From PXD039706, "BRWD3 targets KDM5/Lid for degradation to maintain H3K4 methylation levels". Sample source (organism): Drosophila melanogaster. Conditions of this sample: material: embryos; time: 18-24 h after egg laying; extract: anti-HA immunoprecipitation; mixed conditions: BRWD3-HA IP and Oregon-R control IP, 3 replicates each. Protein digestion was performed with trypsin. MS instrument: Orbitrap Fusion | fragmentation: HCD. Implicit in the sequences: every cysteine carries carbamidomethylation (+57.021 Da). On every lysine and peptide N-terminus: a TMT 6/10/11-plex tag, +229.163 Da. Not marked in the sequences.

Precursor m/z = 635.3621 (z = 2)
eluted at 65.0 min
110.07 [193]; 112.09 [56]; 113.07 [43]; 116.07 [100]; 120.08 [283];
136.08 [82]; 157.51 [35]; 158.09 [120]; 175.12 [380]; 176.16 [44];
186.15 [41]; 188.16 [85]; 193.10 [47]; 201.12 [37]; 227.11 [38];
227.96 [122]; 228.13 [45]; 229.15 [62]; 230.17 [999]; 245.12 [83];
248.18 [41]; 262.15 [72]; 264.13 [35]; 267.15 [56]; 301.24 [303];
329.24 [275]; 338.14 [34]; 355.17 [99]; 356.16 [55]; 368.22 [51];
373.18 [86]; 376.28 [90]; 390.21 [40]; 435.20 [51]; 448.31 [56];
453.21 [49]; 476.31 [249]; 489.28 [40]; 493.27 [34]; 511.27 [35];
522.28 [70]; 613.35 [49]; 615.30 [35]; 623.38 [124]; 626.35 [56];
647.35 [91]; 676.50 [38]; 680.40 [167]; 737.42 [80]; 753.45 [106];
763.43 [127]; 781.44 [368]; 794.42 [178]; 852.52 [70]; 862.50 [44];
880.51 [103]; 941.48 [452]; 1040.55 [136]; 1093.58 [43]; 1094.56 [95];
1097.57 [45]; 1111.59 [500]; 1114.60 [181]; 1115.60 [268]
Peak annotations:
  112.09 immonium R-NH3
  120.08 immonium F
  158.09 y1-NH3
  175.12 y1
  201.12 internal TV
  228.13 internal VQ
  230.17 tag ion
  245.12 y2-NH3
  262.15 y2
  301.24 a1
  329.24 b1
  373.18 y3-NH3
  390.21 y3
  448.31 a2
  453.21 internal FFGT
  476.31 b2
  489.28 y4
  623.38 b3
  626.35 prec-H2O^2
  647.35 y6
  680.40 b4
  753.45 a5
  763.43 b5-H2O
  781.44 b5
  794.42 y7
  852.52 a6
  862.50 b6-H2O
  880.51 b6
  941.48 y8
Match: VFFGTVQSR [secure]
Calculated mass: 1268.7080 Da
Share of listed intensity explained: 63%
Protein match: ceramide glucosyltransferase (GlcT, Q9W297)
Position in protein: 188-196
Taxon: Drosophila melanogaster
Measured neutral mass: 1268.710 Da